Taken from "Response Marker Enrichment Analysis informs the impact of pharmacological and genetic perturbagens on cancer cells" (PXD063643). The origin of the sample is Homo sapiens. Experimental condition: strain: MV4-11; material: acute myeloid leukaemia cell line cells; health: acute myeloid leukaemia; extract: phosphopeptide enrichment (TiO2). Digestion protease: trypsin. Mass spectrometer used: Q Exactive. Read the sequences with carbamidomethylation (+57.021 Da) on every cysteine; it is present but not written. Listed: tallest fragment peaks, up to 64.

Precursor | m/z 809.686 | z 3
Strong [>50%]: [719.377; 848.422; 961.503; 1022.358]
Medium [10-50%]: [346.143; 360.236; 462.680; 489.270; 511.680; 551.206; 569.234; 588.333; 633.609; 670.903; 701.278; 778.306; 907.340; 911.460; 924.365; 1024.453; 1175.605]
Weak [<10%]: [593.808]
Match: QQDS[Phospho]QPEEVMDVLEMVENVK
ID confidence: probable, 90%
Modifications: phosphorylation on S4; Chemical formula: C97H160N25O41PS2; Monoisotopic mass: 2426.0383 Da; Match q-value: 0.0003; Source protein: Pinin (PNN, Q9H307); Residues: 378-397; Observed mass: 2426.036 Da; Order not fixed by the main ion series: Q1-E8, V9-M10, D11-V12, E17-K20
Peak assignments: 489.270: y4, 588.333: y5, 719.377: y6, 848.422: y7, 961.503: y8, 1175.605: y10, 1022.358: b8, 569.234: b5-H3PO4, 924.365: b8-H3PO4, 346.143: int. VMD